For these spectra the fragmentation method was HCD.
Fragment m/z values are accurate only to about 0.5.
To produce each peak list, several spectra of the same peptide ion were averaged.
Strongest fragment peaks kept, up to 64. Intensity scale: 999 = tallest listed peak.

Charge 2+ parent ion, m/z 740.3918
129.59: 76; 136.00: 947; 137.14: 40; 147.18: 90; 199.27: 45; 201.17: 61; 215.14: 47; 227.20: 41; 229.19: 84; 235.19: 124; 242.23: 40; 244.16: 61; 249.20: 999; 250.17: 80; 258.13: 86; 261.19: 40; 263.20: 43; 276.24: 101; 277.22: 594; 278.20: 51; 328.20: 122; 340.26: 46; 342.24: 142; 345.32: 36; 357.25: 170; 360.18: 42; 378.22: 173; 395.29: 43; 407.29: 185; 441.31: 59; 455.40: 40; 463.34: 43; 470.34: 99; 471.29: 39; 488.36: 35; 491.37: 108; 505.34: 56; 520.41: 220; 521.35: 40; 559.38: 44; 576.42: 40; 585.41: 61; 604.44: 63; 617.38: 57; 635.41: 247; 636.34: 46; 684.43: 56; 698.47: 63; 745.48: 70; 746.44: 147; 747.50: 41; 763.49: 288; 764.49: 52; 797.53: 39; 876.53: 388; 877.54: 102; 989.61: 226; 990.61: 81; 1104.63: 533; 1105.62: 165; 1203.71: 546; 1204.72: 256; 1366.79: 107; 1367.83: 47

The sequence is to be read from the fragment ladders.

The precursor, m/z 740.3918 with charge state 2+, has neutral mass 1478.769 Da.

The y series is read from the C-terminus and starts from water plus a proton (19.018):
y1 147.18: +128.16 = K/Q
y2 276.24: +129.06 = E
y3 407.29: +131.05 = M
y4 520.41: +113.12 = L/I
y5 635.41: +115.00 = D
y6 763.49: +128.08 = K/Q
y7 876.53: +113.04 = L/I
y8 989.61: +113.08 = L/I
y9 1104.63: +115.02 = D
y10 1203.71: +99.08 = V
y11 1366.79: +163.08 = Y
What is left from the last y ion to MH+: 112.99 = L/I

b series | from N-terminus | start H+ (1.007):
b2 277.22: +276.21 = maybe E + F, or E + M(+15.99), or L/I + Y; order not shown
b4 491.37: +214.15 = maybe D + V, or L/I + T; order not shown
b5 604.44: +113.07 = L/I
b? 1204.72: +600.28 = a stretch of undetermined residues
What remains between the final b ion and the whole peptide (MH+, less water)? 257.05 = maybe A + W, or E + K/Q, or R + T; order not shown

Match: IYVDLLQDLMEK, calculated mass 1478.769 Da. The mass differences alone cannot distinguish L from I or K from Q.

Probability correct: 99%
Marked peaks: imm Y = 136.00, y1 = 147.18, a2 = 249.20, y2-H2O = 258.13, y2 = 276.24, b2 = 277.22, y3 = 407.29, a4 = 463.34, b4 = 491.37, y4 = 520.41, y4 iso1 = 521.35, a5 = 576.42, b5 = 604.44, y5-H2O = 617.38, y5 = 635.41, y5 iso1 = 636.34, y6-H2O = 745.48, y6-NH3 = 746.44, y6-NH3 iso1 = 747.50, y6 = 763.49, y6 iso1 = 764.49, y7 = 876.53, y7 iso1 = 877.54, y8 = 989.61, y8 iso1 = 990.61, y9 = 1104.63, y9 iso1 = 1105.62, y10 = 1203.71, b10 = 1204.72, y11 = 1366.79, y11 iso1 = 1367.83